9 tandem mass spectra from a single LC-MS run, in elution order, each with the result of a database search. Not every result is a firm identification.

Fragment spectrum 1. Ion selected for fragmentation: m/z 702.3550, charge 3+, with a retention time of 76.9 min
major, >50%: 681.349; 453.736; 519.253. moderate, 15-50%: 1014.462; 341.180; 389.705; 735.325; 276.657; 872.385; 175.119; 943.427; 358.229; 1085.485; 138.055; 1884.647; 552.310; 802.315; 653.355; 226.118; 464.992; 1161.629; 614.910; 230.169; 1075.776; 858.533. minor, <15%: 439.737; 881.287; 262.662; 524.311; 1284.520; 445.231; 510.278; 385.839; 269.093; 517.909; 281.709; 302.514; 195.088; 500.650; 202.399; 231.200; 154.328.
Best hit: (+229.16)-QGHEPQLAAAHTDGASER picked at isotope +1
ID confidence: very likely
Matched peaks: 681.35 [b4], 453.74 [b6++], 519.25 [y5], 1014.46 [y10], 341.18 [b4++], 389.71 [b5++], 735.33 [y7], 276.66 [b3++], 872.39 [y8], 175.12 [y1], 943.43 [y9], 358.23 [b1], 1085.49 [y11], 552.31 [b3], 653.36 [a4], 226.12 [PQ internal], 1161.63 [b9], 230.17 [intact tag], 524.31 [a3], 510.28 [b7++], 195.09 [GH internal]

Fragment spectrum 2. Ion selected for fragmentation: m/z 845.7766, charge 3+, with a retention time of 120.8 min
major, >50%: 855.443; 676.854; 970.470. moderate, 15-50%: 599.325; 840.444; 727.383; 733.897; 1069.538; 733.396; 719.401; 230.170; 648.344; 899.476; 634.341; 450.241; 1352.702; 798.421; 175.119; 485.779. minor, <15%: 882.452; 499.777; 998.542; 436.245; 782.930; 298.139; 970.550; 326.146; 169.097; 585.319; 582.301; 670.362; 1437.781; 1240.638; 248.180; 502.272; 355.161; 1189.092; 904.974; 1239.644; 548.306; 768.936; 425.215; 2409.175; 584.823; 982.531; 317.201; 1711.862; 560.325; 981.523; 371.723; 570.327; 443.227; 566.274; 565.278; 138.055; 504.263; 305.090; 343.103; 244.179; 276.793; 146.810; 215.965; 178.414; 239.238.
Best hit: (+229.16)-ESRPAEVPAEGLVN(+0.98)GAGAPGGGGVR picked at isotope +1
ID confidence: very likely
Matched peaks: 855.44 [y11], 676.85 [b11++], 970.47 [y12], 599.33 [y7], 840.44 [b14++], 727.38 [y9], 733.90 [b12++ isotope], 1069.54 [y13], 733.40 [b12++], 230.17 [intact tag], 648.34 [b10++], 899.48 [b6], 450.24 [b6++], 1352.70 [b11], 798.42 [y10], 175.12 [y1], 882.45 [b6-NH3], 499.78 [b7++], 998.54 [b7], 782.93 [b13++], 298.14 [PAE internal], 970.55 [a7], 326.15 [PGGGG internal], 169.10 [PA internal], 585.32 [b3-NH3], 582.30 [y7-NH3], 670.36 [y8], 1240.64 [y15 isotope], 502.27 [y6], 355.16 [PAEG internal], 1239.64 [y15], 548.31 [b8++], 425.22 [PGGGGV internal], 982.53 [b7-NH3 isotope], 981.52 [b7-NH3]

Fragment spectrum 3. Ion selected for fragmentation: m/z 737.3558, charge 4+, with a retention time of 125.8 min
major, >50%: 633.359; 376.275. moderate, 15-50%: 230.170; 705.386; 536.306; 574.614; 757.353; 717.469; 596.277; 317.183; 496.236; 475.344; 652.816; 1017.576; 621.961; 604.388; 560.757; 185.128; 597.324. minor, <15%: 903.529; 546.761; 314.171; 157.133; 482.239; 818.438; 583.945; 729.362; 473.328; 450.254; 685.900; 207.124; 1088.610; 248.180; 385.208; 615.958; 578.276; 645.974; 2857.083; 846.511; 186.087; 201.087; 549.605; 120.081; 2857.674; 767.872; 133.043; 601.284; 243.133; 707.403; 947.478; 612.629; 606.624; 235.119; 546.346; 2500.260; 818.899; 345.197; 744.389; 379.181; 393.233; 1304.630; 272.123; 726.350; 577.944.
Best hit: (+229.16)-YGFC(+57.02)PHEALFTM(+15.99)GGNAEGQPC(+57.02)K(+229.16) picked at isotope +1
ID confidence: very likely
Matched peaks: 633.36 [y3], 376.28 [y1], 230.17 [intact tag], 536.31 [y2], 757.35 [b4], 596.28 [b8++], 317.18 [y3++], 496.24 [b6++], 652.82 [b9++], 560.76 [b7++], 185.13 [AL internal], 597.32 [b3], 314.17 [EAL internal], 157.13 [AL-CO internal], 818.44 [y5], 729.36 [a4], 450.25 [b2], 207.12 [PH-CO internal], 186.09 [NA internal], 201.09 [EA internal], 120.08 [Imm-F], 767.87 [b11-H2O++], 133.04 [Imm-C(cam)], 947.48 [y6], 235.12 [PH internal], 744.39 [y4-NH3], 393.23 [b1], 1304.63 [b9], 726.35 [b10++]

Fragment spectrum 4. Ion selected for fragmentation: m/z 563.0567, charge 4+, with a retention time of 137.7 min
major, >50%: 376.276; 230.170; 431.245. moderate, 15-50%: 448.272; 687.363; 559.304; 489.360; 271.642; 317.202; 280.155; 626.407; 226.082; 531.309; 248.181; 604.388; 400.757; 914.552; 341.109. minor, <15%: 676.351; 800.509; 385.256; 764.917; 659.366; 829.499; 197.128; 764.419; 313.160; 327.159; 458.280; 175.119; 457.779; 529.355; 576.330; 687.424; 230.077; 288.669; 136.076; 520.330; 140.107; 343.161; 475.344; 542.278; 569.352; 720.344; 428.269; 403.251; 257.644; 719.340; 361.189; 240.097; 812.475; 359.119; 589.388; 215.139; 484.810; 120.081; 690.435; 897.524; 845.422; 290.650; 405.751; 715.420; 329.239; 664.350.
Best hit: (+229.16)-SNQQLENDLNLM(+15.99)DIK(+229.16)
ID confidence: toss-up
Other candidates: (+229.16)-SNQQLEQDLNIMDIK(+229.16) picked at isotope +2 [long shot]
Different peptides fit this precursor.
Matched peaks for the leading candidate: 376.28 [y1], 230.17 [intact tag], 431.25 [b2], 687.36 [b4], 559.30 [b3], 489.36 [y2], 317.20 [b1], 531.31 [a3], 604.39 [y3], 914.55 [y6-CH4SO], 341.11 [END-H2O internal], 800.51 [y5-CH4SO], 659.37 [a4], 687.42 [y4-CH4SO], 343.16 [NDL internal], 542.28 [b3-NH3], 403.25 [a2], 359.12 [END internal]

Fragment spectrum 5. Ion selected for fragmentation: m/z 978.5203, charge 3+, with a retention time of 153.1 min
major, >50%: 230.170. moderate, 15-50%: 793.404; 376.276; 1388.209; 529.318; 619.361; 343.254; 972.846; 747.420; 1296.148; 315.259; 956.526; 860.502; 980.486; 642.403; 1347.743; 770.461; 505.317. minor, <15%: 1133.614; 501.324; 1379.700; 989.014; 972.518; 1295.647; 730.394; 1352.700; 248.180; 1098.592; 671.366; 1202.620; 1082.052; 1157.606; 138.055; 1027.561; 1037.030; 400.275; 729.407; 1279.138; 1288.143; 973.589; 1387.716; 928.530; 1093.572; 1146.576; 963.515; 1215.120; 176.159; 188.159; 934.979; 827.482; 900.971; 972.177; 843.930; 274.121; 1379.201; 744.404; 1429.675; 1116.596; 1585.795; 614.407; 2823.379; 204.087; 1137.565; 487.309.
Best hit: (+229.16)-LGELQGEAASREDTIC(+57.02)LLQNEK(+229.16) picked at isotope +1
ID confidence: near certain
Matched peaks: 230.17 [intact tag], 793.40 [b13++], 376.28 [y1], 529.32 [b3], 619.36 [y3], 343.25 [b1], 972.85 [precursor-NH3+++ isotope], 747.42 [y4], 1296.15 [y21++ isotope], 315.26 [a1], 956.53 [b7], 860.50 [y5], 980.49 [b16++], 642.40 [b4], 1347.74 [y9], 770.46 [b5], 505.32 [y2], 1133.61 [y7], 501.32 [a3], 989.01 [y15++], 972.52 [precursor-NH3+++], 1295.65 [y21++], 730.39 [y4-NH3], 1098.59 [b9], 671.37 [b11++], 1202.62 [y19++], 1082.05 [y17++], 1157.61 [b19++], 1027.56 [b8], 1037.03 [b17++], 400.28 [b2], 729.41 [y4-H2O], 1279.14 [b21++], 973.59 [y6], 928.53 [a7], 1093.57 [b18++], 827.48 [b6], 972.18 [precursor-H2O+++], 843.93 [b14++], 274.12 [IC(+57.02) internal], 1116.60 [y7-NH3], 1585.80 [b13], 614.41 [a4], 1137.57 [y18-NH3++], 487.31 [y2-H2O]

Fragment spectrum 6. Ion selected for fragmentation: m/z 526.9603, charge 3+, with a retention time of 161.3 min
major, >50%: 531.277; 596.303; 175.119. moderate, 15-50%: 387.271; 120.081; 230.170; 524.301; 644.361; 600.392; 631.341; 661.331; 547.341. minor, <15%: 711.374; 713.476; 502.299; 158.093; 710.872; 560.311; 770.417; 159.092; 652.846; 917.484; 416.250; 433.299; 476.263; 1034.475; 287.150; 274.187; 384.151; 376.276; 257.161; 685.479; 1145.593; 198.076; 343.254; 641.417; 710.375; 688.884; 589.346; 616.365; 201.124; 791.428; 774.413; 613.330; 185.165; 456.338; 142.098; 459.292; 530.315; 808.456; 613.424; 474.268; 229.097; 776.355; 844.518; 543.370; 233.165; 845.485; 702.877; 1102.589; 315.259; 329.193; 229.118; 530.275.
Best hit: (+229.16)-WDLFREDLVR picked at isotope +1
ID confidence: near certain
Matched peaks: 531.28 [b2], 596.30 [b7++], 175.12 [y1], 387.27 [y3], 120.08 [Imm-F], 230.17 [intact tag], 524.30 [y8++], 644.36 [b3], 631.34 [y5], 502.30 [y4], 158.09 [y1-NH3], 770.42 [y6-NH3], 159.09 [Imm-W], 652.85 [b8++], 917.48 [y7-NH3], 416.25 [b1], 274.19 [y2], 257.16 [y2-NH3], 1145.59 [y9-NH3], 616.37 [a3], 201.12 [DL-CO internal], 791.43 [b4], 613.33 [y5-H2O], 474.27 [b5++], 229.12 [DL internal], 530.28 [b6-NH3++]

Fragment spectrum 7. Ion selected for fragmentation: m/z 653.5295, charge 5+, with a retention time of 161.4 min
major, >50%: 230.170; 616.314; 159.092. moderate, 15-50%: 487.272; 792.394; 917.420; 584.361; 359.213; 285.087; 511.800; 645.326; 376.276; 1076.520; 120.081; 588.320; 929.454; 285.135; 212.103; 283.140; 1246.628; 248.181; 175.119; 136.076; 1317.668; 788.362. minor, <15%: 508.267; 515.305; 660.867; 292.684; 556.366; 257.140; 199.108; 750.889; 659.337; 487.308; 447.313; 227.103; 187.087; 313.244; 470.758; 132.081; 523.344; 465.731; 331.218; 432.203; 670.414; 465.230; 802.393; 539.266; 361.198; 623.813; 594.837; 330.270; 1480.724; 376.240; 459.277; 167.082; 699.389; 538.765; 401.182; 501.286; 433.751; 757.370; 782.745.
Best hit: (+229.16)-EQEWDPEK(+229.16)PNAYAGIFHFHFWR picked at isotope +1
ID confidence: likely
Other candidates: (+229.16)-EQEWDPEK(+229.16)PN(+0.98)AYAGIFHFHFWR [long shot]
The extra dalton could be deamidation or an isotope peak.
Matched peaks for the leading candidate: 230.17 [intact tag], 616.31 [b3], 159.09 [Imm-W], 487.27 [b2], 792.39 [y5], 917.42 [b5], 584.36 [PEK(+229.16) internal], 359.21 [b1], 645.33 [y4], 1076.52 [y7], 120.08 [Imm-F], 588.32 [a3], 929.45 [y6], 285.14 [FH internal], 212.10 [PN internal], 283.14 [PNA internal], 1246.63 [y9], 175.12 [y1], 136.08 [Imm-Y], 1317.67 [y10], 508.27 [y3], 257.14 [FH-CO internal], 199.11 [PE-CO internal], 750.89 [b8++], 659.34 [y10++], 487.31 [EK(+229.16) internal], 227.10 [PE internal], 465.73 [y6++ isotope], 331.22 [a1], 432.20 [FHF internal], 465.23 [y6++], 802.39 [b4], 539.27 [y7++ isotope], 361.20 [y2], 623.81 [y9++], 1480.72 [y11], 459.28 [a2], 699.39 [DPEK(+229.16) internal], 538.77 [y7++], 782.75 [y17+++]

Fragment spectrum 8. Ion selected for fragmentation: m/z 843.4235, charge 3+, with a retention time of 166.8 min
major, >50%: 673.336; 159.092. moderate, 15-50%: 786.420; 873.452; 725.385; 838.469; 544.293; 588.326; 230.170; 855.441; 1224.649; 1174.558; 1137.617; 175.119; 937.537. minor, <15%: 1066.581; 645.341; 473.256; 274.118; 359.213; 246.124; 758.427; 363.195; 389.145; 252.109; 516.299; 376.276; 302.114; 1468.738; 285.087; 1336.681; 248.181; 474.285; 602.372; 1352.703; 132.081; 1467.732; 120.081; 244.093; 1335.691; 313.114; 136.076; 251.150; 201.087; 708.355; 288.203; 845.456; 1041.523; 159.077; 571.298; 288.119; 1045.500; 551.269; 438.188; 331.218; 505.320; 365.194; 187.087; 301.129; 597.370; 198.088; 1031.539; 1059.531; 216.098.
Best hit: (+229.16)-ENAEISWDQSAEVLHNWIR picked at isotope +2
ID confidence: near certain
Matched peaks: 673.34 [b4], 159.09 [Imm-W], 786.42 [b5], 873.45 [b6], 725.39 [y5], 838.47 [y6], 544.29 [b3], 588.33 [y4], 230.17 [intact tag], 855.44 [b6-H2O], 1224.65 [y10], 1174.56 [b8], 1137.62 [y9], 175.12 [y1], 937.54 [y7], 1066.58 [y8], 645.34 [a4], 473.26 [b2], 274.12 [SW internal], 359.21 [b1], 246.12 [SW-CO internal], 758.43 [a5], 363.20 [y5++], 389.15 [SWD internal], 252.11 [HN internal], 516.30 [a3], 302.11 [WD internal], 1468.74 [y12 isotope], 474.29 [y3], 1352.70 [y11], 1467.73 [y12], 244.09 [DQ internal], 1335.69 [y11-NH3], 251.15 [LH internal], 201.09 [AE internal], 708.36 [y5-NH3], 288.20 [y2], 845.46 [a6], 1041.52 [b7-H2O], 159.08 [SA internal], 571.30 [y4-NH3], 288.12 [SAE internal], 551.27 [LHNW internal], 438.19 [HNW internal], 331.22 [a1], 365.19 [LHN internal], 301.13 [NW internal], 198.09 [QS-H2O internal], 1031.54 [a7], 1059.53 [b7], 216.10 [QS internal]

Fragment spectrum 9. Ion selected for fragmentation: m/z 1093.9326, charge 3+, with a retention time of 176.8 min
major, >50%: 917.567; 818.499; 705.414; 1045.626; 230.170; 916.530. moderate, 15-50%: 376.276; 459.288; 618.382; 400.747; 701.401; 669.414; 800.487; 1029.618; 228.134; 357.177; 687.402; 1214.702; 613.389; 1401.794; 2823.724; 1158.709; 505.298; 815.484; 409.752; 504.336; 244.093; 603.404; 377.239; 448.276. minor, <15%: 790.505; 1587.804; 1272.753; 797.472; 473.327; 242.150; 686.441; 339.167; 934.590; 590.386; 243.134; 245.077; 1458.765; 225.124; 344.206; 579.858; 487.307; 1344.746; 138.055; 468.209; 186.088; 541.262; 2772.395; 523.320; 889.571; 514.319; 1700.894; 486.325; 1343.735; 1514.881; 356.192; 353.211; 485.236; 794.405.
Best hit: (+229.16)-FAGLSLVQLNELLEDEGQLTEM(+15.99)VQK(+229.16) picked at isotope +1
ID confidence: very likely
Matched peaks: 917.57 [b7], 818.50 [b6], 705.41 [b5], 1045.63 [b8], 230.17 [intact tag], 916.53 [y6-CH4SO], 376.28 [y1], 618.38 [b4], 800.49 [b6-H2O], 1029.62 [y7-CH4SO], 228.13 [VQ internal], 357.18 [LNE internal], 687.40 [b5-H2O], 1214.70 [y9-CH4SO], 1401.79 [b11], 1158.71 [b9], 505.30 [b3], 815.48 [y5-CH4SO], 504.34 [y2], 244.09 [NE internal], 603.40 [y3], 377.24 [b1], 448.28 [b2], 790.51 [a6], 1587.80 [y12-CH4SO], 1272.75 [b10], 242.15 [QL internal], 686.44 [y4-CH4SO], 339.17 [LNE-H2O internal], 590.39 [a4], 243.13 [EL internal], 245.08 [ED internal], 1458.77 [y11-CH4SO], 225.12 [EL-H2O internal], 487.31 [y2-NH3], 1344.75 [y10-CH4SO isotope], 186.09 [GQ internal], 889.57 [a7], 1700.89 [y13-CH4SO], 486.33 [y2-H2O], 1343.74 [y10-CH4SO], 1514.88 [b12], 356.19 [QLN internal], 485.24 [QLNE internal]

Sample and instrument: Organism: Homo sapiens. Recorded for this sample: material: lung tissue; clinical group: never-smoker lung adenocarcinoma without EGFR or ALK alteration; extract: tryptic peptides, high-pH reversed-phase fraction, global proteome; fraction: 8. The digest was prepared with trypsin. Measured on Q Exactive (HCD).